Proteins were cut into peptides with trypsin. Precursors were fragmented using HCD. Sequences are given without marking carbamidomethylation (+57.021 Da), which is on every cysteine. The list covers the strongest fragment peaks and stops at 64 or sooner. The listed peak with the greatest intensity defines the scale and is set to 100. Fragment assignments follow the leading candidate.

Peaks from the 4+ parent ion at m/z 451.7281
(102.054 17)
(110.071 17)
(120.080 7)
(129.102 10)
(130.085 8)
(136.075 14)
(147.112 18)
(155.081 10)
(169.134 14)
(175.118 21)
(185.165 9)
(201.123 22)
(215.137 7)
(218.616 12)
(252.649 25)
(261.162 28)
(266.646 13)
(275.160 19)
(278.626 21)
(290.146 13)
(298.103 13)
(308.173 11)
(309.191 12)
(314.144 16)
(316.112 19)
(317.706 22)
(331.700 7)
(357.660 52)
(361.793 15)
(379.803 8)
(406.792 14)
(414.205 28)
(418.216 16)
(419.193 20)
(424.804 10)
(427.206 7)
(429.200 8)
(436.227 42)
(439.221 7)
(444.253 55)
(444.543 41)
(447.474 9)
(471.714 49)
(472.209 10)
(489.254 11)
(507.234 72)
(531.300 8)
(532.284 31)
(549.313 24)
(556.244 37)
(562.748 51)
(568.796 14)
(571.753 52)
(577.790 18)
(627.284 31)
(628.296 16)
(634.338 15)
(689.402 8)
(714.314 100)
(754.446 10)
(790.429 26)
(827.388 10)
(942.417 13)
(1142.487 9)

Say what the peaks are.
y1 +R	175.118
y2 +D	290.146
y3 +E	419.193
y4 +H	556.244
y4^2	278.626
y5 +A	627.284
y5^2	314.144
y6 +S	714.314
y6^2	357.660
y7 +I	827.388
y7^2	414.205
y8 +D	942.417
y8^2	471.714
y9^2 +A	507.234
y10 +E	1142.487
y10^2	571.753
y11^2 +L	628.296
b2 +[+42.0106]-KH	308.173
b3 +Q	436.227
b3^2	218.616
b4 +L	549.313
b4^2	275.160
b5^2 +L	331.700
b8^2 +EAD	489.254
y10-18^2	562.748
b3-18	418.216
b4-18	531.300
b4-17	532.284
b4-17^2	266.646
precursor-17^4	447.474
int IS	201.123
int EAD-18	298.103
int EAD	316.112
imm. E	102.054
imm. H	110.071

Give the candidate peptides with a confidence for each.
[+42.0106]-KHQLLEADISAHEDR
Estimated probability: 99%